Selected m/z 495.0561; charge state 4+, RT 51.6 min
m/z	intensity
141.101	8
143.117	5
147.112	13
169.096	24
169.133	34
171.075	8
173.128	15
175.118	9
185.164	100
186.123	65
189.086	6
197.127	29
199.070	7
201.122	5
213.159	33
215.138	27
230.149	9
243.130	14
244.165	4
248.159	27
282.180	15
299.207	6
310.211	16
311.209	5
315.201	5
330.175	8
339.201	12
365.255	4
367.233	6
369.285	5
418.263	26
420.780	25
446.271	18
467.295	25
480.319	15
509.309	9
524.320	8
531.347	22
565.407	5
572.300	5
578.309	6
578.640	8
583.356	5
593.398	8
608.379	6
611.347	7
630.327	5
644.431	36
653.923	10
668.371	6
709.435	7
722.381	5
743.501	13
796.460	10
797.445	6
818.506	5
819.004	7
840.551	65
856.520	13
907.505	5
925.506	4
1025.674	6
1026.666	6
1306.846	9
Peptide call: VLESGGKPALGKPVLLGITK 0.99
Modifications: none
Protein match: DNA-directed RNA polymerase subunit beta' (rpoC, A0A0K2G9J9)
Position in protein: 1281-1300
Species: Nitrospira moscoviensis
Observed mass: 1976.195 Da
Residues whose order the peaks leave open: V1-L2, S4-K7, P8-L10, G11-K12, G17-I18
Matched peaks:
y1 147.112
y2 248.159
y4 418.263
y5 531.347
y6 644.431
y7 743.501
y8 840.551
y8^2 420.780
y10 1025.674
y13 1306.846
y13^2 653.923
y17^2 818.506
b2 213.159
y2-H2O 230.149
y4-NH3^2 201.122
b18-H2O^2 856.520
a2 185.164
int PA-CO 141.101
int PA 169.096
int PV-CO 169.133
int GK 186.123
int PV 197.127
int IT 215.138
int PAL 282.180
int LGK 299.207
int PVL 310.211
int SGGK 330.175
int PALG 339.201
int PALGK 467.295
int PVLLG 480.319
int PVLLGI 593.398
y17^2 isotope 819.004

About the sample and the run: The sample was prepared from Nitrospira moscoviensis. Conditions of this sample: run type: fraction series; strain: M-1; genome: NZ_CP011801.1; material: cells; medium: NOB mineral salts medium with nitrite; setting: membrane bioreactor, steady state; extract: soluble protein fraction, high pH reversed-phase fractionated; fraction: high pH fraction 7. The peptides come from proteins digested with trypsin. Acquisition was done on Q Exactive.